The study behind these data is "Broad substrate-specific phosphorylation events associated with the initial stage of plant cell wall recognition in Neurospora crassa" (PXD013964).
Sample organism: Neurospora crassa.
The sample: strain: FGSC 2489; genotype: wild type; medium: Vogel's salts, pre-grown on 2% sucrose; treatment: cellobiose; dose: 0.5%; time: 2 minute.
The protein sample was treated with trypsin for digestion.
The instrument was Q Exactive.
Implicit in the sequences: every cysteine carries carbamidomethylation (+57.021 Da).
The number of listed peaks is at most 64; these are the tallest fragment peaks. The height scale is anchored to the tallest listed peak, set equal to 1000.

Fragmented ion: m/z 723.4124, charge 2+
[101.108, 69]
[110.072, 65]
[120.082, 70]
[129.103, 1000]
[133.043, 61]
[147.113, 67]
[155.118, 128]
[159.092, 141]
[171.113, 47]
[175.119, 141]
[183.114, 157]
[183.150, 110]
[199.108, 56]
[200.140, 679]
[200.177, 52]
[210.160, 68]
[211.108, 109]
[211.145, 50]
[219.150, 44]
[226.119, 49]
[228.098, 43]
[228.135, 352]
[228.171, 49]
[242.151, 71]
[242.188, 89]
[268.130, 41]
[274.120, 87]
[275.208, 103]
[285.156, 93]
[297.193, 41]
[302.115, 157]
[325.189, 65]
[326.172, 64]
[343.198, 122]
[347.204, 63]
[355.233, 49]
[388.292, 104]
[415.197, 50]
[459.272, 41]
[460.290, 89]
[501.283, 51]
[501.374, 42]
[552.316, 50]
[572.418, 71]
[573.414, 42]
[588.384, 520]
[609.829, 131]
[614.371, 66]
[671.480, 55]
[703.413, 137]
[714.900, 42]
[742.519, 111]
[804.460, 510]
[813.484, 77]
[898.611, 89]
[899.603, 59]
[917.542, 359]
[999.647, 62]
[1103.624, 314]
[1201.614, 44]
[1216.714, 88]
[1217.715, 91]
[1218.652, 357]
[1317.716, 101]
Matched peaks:
175.119: y1 +R
347.204: y3 +TA
460.290: y4 +L
588.384: y5 +K
703.413: y6 +D
804.460: y7 +T
917.542: y8 +L
459.272: y8++
1103.624: y9 +W
552.316: y9++
1218.652: y10 +D
609.829: y10++
1317.716: y11 +V
228.171: b2 +KV
343.198: b3 +D
1201.614: y10-NH3
210.160: b2-H2O
211.145: b2-NH3
325.189: b3-H2O
326.172: b3-NH3
101.108: a1
200.177: a2
714.900: prec-NH3++
242.188: KL internal
274.120: DW-CO internal
302.115: DW internal
415.197: DWL internal
159.092: imm. W
Sequence: KVDWLTDKLTAR (prob. 99%)
Modifications: none
Share of listed intensity explained: 47%
Bonds covered: 10 of 11
Protein match: ATP-dependent RNA helicase eIF4A (tif-1, Q7RV88)
Residues: 275-286
Protein's organism: Neurospora crassa
Residues whose order the peaks leave open: T10-A11